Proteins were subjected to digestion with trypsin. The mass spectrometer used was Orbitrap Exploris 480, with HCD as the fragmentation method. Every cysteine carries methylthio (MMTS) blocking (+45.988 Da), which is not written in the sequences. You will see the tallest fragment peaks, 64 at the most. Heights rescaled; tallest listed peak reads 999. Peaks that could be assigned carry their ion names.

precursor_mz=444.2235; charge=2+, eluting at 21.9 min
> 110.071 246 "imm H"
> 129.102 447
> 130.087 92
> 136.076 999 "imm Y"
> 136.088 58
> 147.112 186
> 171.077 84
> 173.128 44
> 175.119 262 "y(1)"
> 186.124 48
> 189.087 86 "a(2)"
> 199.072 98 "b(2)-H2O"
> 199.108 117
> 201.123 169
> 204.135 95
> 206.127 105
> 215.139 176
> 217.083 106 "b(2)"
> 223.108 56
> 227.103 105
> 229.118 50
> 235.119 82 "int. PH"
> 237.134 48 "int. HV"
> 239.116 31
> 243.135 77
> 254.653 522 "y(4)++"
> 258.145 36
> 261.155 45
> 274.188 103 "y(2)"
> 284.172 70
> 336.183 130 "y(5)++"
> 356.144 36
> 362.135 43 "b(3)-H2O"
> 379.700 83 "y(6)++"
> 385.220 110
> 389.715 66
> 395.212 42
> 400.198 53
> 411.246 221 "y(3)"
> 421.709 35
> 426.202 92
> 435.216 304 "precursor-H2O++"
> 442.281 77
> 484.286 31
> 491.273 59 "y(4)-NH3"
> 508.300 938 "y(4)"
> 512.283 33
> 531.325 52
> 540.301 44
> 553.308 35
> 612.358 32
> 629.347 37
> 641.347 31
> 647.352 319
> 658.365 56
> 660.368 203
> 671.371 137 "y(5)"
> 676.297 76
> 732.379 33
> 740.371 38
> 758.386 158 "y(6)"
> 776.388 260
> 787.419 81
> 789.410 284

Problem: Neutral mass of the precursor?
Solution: Evaluating 2 × (m/z − 1.00728) gives 886.432 Da.

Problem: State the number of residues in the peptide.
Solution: It has 7 residues.

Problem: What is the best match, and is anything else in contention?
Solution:
1) ESYPHVR (99%)

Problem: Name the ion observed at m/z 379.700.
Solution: The peak at m/z 379.700 is the ion y(6)++, which here means the last 6 residues (SYPHVR), charge 2+.